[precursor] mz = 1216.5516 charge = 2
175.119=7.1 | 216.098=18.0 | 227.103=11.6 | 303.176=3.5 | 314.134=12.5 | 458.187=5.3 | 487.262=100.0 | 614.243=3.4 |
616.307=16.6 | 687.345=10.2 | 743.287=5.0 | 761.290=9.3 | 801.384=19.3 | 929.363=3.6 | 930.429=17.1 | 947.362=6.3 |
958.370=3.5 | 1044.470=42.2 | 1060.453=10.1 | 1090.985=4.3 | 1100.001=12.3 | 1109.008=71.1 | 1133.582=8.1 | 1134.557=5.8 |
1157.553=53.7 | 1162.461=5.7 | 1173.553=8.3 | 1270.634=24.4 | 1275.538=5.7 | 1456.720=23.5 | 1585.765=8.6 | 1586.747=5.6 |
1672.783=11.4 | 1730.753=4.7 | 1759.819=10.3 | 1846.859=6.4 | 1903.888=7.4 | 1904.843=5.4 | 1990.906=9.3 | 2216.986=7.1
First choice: SQPESGSSSEWILNENAEPSQR - confident, 99%
Modifications: none
Molecular formula: C100H154N30O41
Mass error: -0.1 ppm
Source protein: Vitellogenin (PSYICH_LOCUS4678, A0A9P0GB72)
Location: 1167-1188
Organism: Psylliodes chrysocephalus
Neutral mass: 2431.089 Da
Residues whose order the peaks leave open: S1-Q2, P3-E4, P19-S20
Ions assigned: 175.119 is y1; 216.098 is b2; 227.103 is int. PE; 303.176 is y2; 314.134 is int. PES; 458.187 is int. PESGS; 487.262 is y4; 616.307 is y5; 687.345 is y6; 743.287 is b8-NH3; 801.384 is y7; 930.429 is y8; 958.370 is b10-H2O; 1044.470 is y9; 1100.001 is y20-H2O++; 1109.008 is y20++; 1157.553 is y10; 1162.461 is b11; 1270.634 is y11; 1275.538 is b12; 1456.720 is y12; 1585.765 is y13; 1672.783 is y14; 1759.819 is y15; 1846.859 is y16; 1903.888 is y17; 1990.906 is y18; 2216.986 is y20

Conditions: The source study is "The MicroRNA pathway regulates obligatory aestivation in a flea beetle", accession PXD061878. Sample source (organism): Psylliodes chrysocephalus. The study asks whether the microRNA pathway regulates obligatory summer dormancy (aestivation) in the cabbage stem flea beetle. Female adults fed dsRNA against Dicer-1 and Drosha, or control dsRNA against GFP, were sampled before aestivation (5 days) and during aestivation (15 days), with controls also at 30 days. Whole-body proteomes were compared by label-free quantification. Sample details: material: whole body, adult females (pool of 4). Digestion enzyme: trypsin. The spectra come from Q Exactive, and fragmentation was by HCD.